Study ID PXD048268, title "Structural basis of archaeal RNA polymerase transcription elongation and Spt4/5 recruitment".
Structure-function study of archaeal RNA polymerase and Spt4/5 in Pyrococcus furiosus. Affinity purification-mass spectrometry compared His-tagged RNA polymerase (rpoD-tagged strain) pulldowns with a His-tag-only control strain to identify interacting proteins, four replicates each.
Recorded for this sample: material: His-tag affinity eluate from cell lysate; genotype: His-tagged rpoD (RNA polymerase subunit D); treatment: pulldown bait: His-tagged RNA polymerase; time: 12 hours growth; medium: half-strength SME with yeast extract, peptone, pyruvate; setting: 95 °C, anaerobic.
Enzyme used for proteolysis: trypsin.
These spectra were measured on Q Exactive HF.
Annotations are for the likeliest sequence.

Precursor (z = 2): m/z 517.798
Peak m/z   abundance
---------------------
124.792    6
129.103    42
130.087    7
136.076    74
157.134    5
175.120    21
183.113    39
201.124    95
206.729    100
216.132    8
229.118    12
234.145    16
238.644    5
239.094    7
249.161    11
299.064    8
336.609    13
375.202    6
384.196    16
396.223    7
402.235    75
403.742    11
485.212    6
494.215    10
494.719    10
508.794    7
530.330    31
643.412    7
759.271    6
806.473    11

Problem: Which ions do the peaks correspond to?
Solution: 234.145 = y2; 402.235 = y4; 530.330 = y5; 643.412 = y6; 806.473 = y7; 403.742 = y7++; 229.118 = b2; 129.103 = y1-H2O; 130.087 = y1-NH3; 216.132 = y2-H2O; 201.124 = a2; 508.794 = precursor-H2O++; 136.076 = Imm-Y

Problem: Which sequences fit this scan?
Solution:
1. EVYIKPASK | confident, 99%